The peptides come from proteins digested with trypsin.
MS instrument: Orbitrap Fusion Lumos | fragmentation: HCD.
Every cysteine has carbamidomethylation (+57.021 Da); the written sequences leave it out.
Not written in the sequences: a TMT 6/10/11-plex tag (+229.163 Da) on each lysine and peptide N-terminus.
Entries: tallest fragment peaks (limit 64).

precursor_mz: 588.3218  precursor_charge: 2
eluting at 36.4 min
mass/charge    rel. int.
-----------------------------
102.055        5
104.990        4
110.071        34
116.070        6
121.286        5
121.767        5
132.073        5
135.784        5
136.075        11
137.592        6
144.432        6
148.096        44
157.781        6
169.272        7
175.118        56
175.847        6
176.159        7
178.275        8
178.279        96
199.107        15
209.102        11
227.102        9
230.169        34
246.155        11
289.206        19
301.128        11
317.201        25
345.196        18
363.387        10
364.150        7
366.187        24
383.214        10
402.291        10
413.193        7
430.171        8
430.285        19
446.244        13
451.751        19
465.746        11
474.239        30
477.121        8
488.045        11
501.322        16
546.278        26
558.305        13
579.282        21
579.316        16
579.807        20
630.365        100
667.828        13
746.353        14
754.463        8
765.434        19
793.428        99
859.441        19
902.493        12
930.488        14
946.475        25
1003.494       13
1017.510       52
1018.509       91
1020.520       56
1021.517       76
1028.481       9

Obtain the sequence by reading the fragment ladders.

The precursor, m/z 588.3218 with charge state 2+, has neutral mass 1174.629 Da.

y-ion series, C-terminus onward, starting at 19.018 (water plus a proton):
y1 175.118: +156.100 = R
y2 246.155: +71.037 = A
y3 383.214: +137.059 = H
y4 546.278: +163.064 = Y
y6 746.353: +200.075 = tentatively A + E, order unknown
y7 859.441: +113.088 = L/I
Between the last y ion and the whole peptide (MH+): 316.20 = S with the terminal +229.16

b fragments, read from the N-terminus, starting with one proton (1.007):
b1 317.201: +316.194 = S with the terminal +229.16
b2 430.285: +113.084 = L/I
b3 501.322: +71.037 = A
b4 630.365: +129.043 = E
b5 793.428: +163.063 = Y
b6 930.488: +137.060 = H
From the last b ion to the whole peptide (MH+, less water): 227.14 = tentatively A + R, or L/I + N, or Q + V, order unknown

The matching peptide is SLAEYHAR; 1174.630 Da is its calculated mass. The steps do not tell L from I, so the letters chosen there are not shown by the ladders.

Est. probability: 0.99
Marked peaks:
102.055  immonium E
110.071  immonium H
136.075  immonium Y
175.118  y_1
230.169  cleaved tag
246.155  y_2
289.206  a_1
317.201  b_1
364.150  int. AEY
366.187  y_3-NH3
383.214  y_3
402.291  a_2
430.171  int. EYH
430.285  b_2
465.746  b_6++
501.322  b_3
546.278  y_4
579.316  parent-H2O++
579.807  parent-NH3++
630.365  b_4
746.353  y_6
765.434  a_5
793.428  b_5
859.441  y_7
902.493  a_6
930.488  b_6